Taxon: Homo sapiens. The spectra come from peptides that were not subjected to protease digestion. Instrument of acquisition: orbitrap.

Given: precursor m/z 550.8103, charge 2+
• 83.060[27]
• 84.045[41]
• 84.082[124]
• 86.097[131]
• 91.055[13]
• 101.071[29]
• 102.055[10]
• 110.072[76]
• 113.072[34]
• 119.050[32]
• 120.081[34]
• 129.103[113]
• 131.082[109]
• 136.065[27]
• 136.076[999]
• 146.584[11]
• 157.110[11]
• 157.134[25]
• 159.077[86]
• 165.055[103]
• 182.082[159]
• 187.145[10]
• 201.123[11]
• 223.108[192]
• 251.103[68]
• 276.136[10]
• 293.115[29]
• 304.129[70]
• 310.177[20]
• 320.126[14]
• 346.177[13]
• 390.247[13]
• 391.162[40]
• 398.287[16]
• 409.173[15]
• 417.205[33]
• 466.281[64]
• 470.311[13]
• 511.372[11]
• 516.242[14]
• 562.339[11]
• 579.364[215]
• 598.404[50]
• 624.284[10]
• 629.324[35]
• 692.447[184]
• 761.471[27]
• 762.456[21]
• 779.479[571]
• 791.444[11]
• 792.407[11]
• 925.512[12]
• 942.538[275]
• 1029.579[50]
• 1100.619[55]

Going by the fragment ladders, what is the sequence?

The precursor has m/z 550.8103 and charge 2+, which gives a neutral mass of 1099.606 Da.

y series, read from the C-terminus, starting from water plus a proton (19.018):
y1 182.082: +163.064 = Y
y2 310.177: +128.095 = K
y3 466.281: +156.104 = R
y4 579.364: +113.083 = L/I
y5 692.447: +113.083 = L/I
y6 779.479: +87.032 = S
y7 942.538: +163.059 = Y
y8 1029.579: +87.041 = S
From the last y ion to the whole peptide (MH+): 71.03 = A

b-ion ladder, read starting at the N-terminus, from a single proton (1.007):
b2 159.077: +158.070 = a gap that fits A + S, or G + T (order open)
b4 409.173: +250.096 = a gap that fits C + F, or S + Y (order open)
b? 791.444: +382.271 = a gap of unknown composition
From the final b ion to the whole peptide (MH+ minus water): 291.16 = a gap that fits K + Y (order open)

The spectrum is assigned to ASYSLIRKY, calculated mass 1099.603 Da. The steps do not tell L from I, so the letters chosen there are not shown by the ladders.

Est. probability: 99%
Interpreted peaks: 182.082 is y1 | 310.177 is y2 | 466.281 is y3 | 579.364 is y4 | 692.447 is y5 | 779.479 is y6 | 390.247 is y6++ | 942.538 is y7 | 1029.579 is y8 | 159.077 is b2 | 409.173 is b4 | 791.444 is b7 | 562.339 is y4-NH3 | 761.471 is y6-H2O | 762.456 is y6-NH3 | 925.512 is y7-NH3 | 304.129 is b3-H2O | 391.162 is b4-H2O | 131.082 is a2 | 1100.619 is parent | 201.123 is int(SL) | 223.108 is int(SY-CO) | 251.103 is int(SY) | 398.287 is int(IRK) | 470.311 is int(SLIR) | 511.372 is int(LIRK) | 84.082 is imm(K-NH3) | 86.097 is imm(L/I) | 136.076 is imm(Y)